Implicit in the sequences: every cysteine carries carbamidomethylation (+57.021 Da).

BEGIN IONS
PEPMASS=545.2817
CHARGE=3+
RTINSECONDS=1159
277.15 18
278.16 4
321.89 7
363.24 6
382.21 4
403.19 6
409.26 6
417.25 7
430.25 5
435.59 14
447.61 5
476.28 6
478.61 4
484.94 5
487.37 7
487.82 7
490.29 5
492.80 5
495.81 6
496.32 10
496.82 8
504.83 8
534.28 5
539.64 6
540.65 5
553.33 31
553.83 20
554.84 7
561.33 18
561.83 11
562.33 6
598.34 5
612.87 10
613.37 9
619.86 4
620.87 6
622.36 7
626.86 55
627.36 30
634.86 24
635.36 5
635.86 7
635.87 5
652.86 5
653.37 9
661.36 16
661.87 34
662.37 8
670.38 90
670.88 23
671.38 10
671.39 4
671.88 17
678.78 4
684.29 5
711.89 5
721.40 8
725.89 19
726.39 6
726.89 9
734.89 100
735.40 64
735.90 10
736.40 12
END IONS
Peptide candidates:
* KKKHPDASVNFSEF - 0.99
Mass error: -1.7 ppm; Cleavages seen: 5 of 13; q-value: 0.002; Source protein: High mobility group protein B1 (HMGB1, P09429); Location: 28-41; Peptide ends: one end was not made by the enzyme; Residues the ladder does not order: K1-V9
Peak annotations:
382.21  y3
496.32  b9²⁺
553.33  b10²⁺
626.86  b11²⁺
670.38  b12²⁺
734.89  b13²⁺
277.15  y2-H2O
661.36  b12-H2O²⁺
725.89  b13-H2O²⁺

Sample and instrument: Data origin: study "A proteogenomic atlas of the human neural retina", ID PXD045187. Organism(s): Homo sapiens. Sample details: material: neural retina; clinical group: healthy (no visual impairment). The protease used was chymotrypsin. Acquisition was done on timsTOF Pro 2. Low-resolution MS/MS; allow 0.5 m/z on fragment masses.